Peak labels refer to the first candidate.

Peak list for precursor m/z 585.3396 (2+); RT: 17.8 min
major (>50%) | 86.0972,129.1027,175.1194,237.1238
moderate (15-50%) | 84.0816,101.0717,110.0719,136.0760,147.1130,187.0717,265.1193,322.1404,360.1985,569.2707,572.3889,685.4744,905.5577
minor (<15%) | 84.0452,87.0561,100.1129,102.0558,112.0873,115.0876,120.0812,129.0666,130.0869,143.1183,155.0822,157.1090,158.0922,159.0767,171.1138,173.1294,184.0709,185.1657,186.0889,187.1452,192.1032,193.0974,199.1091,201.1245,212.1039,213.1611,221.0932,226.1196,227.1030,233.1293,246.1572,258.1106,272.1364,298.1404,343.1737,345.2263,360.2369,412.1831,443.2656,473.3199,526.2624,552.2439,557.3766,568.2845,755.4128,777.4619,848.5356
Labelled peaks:
mz,ion
84.0816,Imm-K-NH3
86.0972,Imm-L/I
112.0873,Imm-R-NH3
129.1027,y1-H2O
130.0869,y1-NH3
136.0760,Imm-Y
147.1130,y1
237.1238,a2
265.1193,b2
322.1404,b3
360.2369,y3
473.3199,y4
572.3889,y5
685.4744,y6
848.5356,y7
905.5577,y8
Rank 1: TYGYLVIGRK
Confidence: 99%
Mods: none
Elemental formula: C55H88N14O14
Calculated monoisotopic mass: 1168.6604 Da
Error: +3.6 ppm
Share of listed intensity explained: 47%
Backbone bonds with an ion: 7 of 9
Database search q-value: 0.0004
Source protein: histidine kinase (NITMOv2_0569, A0A0K2G7U8)
Stretches of unproven order: T1-Y2, G8-R9

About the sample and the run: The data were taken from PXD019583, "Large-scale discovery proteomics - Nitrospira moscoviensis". Species of origin: Nitrospira moscoviensis. Sample details: strain: M-1; genome: NZ_CP011801.1; material: cells; medium: NOB mineral salts medium with nitrite; setting: membrane bioreactor, steady state; extract: membrane protein fraction (DDM solubilised). The digest was prepared with trypsin. MS/MS acquired on Q Exactive.